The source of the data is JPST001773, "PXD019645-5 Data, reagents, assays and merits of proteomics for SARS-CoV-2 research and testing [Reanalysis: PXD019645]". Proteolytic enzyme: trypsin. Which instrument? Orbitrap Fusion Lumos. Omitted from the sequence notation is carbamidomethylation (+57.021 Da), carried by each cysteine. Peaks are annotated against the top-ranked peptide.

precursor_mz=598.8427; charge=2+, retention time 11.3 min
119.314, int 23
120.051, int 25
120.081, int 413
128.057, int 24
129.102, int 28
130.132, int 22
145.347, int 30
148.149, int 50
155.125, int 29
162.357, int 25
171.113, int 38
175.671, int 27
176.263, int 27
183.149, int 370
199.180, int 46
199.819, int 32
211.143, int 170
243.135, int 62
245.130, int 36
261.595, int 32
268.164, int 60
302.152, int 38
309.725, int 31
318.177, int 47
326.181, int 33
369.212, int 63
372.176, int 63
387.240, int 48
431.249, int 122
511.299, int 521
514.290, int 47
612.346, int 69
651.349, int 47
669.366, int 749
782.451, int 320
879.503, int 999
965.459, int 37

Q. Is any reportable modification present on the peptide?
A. No modification to report.

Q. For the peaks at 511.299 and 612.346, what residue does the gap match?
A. For a gap of 101.047, the match is threonine (T), with residue mass 101.048.

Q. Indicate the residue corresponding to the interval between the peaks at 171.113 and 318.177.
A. The step is 147.064; phenylalanine (F) has residue mass 147.068 and matches it.

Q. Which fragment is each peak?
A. 120.081: immonium F, 171.113: b2, 183.149: int PI-CO, 211.143: int PI, 245.130: int FP, 268.164: int PIG, 302.152: int GFP, 318.177: b3, 326.181: y3-NH3, 369.212: int PIGT, 431.249: y9-H2O²⁺, 511.299: y5, 612.346: y6, 669.366: y7, 782.451: y8, 879.503: y9

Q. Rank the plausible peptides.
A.
- LGFPIGTPAPAR, probability 0.99

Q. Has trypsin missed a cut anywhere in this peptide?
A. The peptide contains none.

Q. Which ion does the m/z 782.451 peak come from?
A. The signal at m/z 782.451 is annotated y8: the last 8 residues (IGTPAPAR), charge 1+.